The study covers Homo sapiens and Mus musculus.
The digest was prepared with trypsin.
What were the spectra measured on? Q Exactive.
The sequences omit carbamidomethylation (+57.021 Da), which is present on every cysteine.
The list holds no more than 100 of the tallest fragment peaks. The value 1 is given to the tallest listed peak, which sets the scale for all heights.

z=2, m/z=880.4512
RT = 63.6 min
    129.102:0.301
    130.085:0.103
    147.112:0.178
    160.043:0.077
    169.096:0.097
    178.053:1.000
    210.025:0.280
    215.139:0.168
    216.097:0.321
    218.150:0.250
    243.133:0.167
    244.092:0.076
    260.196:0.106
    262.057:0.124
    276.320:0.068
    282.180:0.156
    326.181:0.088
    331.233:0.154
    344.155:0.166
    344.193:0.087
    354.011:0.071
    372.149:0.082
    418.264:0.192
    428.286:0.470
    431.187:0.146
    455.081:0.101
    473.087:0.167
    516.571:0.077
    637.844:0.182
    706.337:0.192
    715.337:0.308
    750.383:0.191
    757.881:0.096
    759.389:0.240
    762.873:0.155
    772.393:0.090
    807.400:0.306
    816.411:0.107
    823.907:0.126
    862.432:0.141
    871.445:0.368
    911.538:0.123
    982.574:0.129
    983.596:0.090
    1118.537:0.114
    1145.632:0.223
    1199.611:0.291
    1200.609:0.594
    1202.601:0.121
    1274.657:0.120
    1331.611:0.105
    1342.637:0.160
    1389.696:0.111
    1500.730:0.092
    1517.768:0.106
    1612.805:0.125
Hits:
1. LEQDEYALRSHSLAK	0.99
PTMs: none; Error: -1.3 ppm; Matched intensity: 46%; Backbone bonds with an ion: 12 of 14; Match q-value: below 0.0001; Neutral mass: 1758.888 Da
Explained peaks:
147.112	y1 +K
218.150	y2 +A
331.233	y3 +L
418.264	y4 +S
911.538	y8
982.574	y9 +A
1145.632	y10 +Y
637.844	y11^2 +E
1389.696	y12 +D
1517.768	y13 +Q
759.389	y13^2
823.907	y14^2 +E
243.133	b2 +LE
1118.537	b9
1342.637	b11 +SH
715.337	b12^2 +S
807.400	b14^2 +LA
129.102	y1-H2O
130.085	y1-NH3
1500.730	y13-NH3
750.383	y13-H2O^2
706.337	b12-H2O^2
762.873	b13-H2O^2
215.139	a2
871.445	parent-H2O^2
244.092	internal QD
Probable co-eluting peptide: SQQSKPQDASCLPALK (2+, m/z 879.45): b2 216.097, y2 260.196, b3 344.155, y4 428.286, b4 431.187, y11 1199.611